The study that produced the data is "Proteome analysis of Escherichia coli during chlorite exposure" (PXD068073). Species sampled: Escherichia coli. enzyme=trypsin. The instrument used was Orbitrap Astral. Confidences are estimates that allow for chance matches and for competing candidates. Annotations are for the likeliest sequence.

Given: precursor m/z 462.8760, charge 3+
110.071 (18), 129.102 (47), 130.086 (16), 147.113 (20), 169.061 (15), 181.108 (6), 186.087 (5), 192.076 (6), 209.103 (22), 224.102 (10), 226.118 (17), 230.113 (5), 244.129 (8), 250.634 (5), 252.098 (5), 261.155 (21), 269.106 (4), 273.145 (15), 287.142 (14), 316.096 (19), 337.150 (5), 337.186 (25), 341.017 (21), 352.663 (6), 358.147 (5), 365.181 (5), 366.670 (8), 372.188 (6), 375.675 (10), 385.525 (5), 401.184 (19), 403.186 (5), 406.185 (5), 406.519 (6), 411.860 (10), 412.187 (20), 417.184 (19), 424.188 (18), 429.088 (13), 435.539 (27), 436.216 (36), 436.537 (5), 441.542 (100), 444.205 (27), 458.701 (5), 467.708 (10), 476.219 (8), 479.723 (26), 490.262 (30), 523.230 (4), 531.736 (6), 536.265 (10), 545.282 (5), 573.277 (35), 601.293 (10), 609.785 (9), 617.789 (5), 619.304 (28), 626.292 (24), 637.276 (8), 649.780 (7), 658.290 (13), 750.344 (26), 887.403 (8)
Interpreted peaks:
m/z 147.113: y1
m/z 261.155: y2
m/z 490.262: y4
m/z 619.304: y5
m/z 750.344: y6
m/z 375.675: y6²⁺
m/z 887.403: y7
m/z 444.205: y7²⁺
m/z 479.723: y8²⁺
m/z 536.265: y9²⁺
m/z 609.785: y10²⁺
m/z 658.290: y11²⁺
m/z 169.061: b2
m/z 316.096: b3
m/z 637.276: b6
m/z 129.102: y1-H2O
m/z 130.086: y1-NH3
m/z 244.129: y2-NH3
m/z 372.188: y3-NH3
m/z 601.293: y5-H2O
m/z 366.670: y6-H2O²⁺
m/z 626.292: y11-CH4SO²⁺
m/z 649.780: y11-NH3²⁺
m/z 252.098: b3-CH4SO
m/z 365.181: b4-CH4SO
m/z 436.216: b5-CH4SO
m/z 573.277: b6-CH4SO
m/z 441.542: precursor-CH4SO³⁺
m/z 110.071: imm H
Best match: AN[Ammonia-loss]M[Oxidation]LAHMETQNK
Confidence: leaning
Observed mass: 1385.606 Da